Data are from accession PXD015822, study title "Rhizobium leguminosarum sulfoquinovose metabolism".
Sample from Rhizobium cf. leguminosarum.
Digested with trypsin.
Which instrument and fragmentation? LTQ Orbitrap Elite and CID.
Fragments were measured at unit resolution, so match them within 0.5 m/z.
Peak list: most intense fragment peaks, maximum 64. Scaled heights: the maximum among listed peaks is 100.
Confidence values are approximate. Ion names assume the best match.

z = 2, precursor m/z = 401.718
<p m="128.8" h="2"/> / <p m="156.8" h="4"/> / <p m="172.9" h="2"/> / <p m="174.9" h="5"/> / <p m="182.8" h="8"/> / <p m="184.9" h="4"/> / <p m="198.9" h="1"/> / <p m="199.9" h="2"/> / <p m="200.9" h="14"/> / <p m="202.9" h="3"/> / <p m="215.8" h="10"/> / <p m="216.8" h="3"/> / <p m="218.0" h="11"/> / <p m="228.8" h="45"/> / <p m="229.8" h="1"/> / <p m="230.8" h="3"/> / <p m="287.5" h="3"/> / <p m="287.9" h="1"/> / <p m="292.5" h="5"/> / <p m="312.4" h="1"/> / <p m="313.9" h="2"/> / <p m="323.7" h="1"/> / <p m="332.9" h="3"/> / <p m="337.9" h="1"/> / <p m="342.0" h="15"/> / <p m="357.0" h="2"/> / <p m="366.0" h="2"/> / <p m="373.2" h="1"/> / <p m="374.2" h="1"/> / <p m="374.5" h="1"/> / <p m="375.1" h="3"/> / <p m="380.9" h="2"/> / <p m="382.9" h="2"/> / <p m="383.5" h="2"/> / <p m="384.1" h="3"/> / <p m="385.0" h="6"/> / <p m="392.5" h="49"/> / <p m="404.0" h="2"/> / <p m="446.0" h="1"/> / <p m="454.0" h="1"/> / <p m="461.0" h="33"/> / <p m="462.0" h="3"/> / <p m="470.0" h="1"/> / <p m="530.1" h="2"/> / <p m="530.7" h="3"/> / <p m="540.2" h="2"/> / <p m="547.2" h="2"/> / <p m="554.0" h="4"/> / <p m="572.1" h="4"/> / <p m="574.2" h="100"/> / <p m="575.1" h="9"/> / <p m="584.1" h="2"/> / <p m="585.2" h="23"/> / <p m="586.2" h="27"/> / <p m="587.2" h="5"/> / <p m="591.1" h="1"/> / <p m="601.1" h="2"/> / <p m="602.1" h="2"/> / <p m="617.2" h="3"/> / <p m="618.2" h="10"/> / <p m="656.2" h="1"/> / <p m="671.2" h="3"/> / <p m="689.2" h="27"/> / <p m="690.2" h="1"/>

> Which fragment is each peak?
y2 +AK 218.0 | y3 +D 332.9 | y5 +GA 461.0 | y6 +L 574.2 | y7 +D 689.2 | b2 +ID 228.8 | b3 +L 342.0 | b6 +GAD 585.2 | y7-H2O 671.2 | a2 or y2-NH3 200.9 | prec-H2O++ 392.5 | y5 isotope 462.0 | y6 isotope 575.1 | y7 isotope 690.2

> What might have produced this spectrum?
  IDLGADAK: secure, 99%

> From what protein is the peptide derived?
Fe-S cluster assembly protein SufD (A4A59_30470, A0A154IB74, Rhizobium leguminosarum), residues 235 to 242; it is shared, with other genes numbering 8.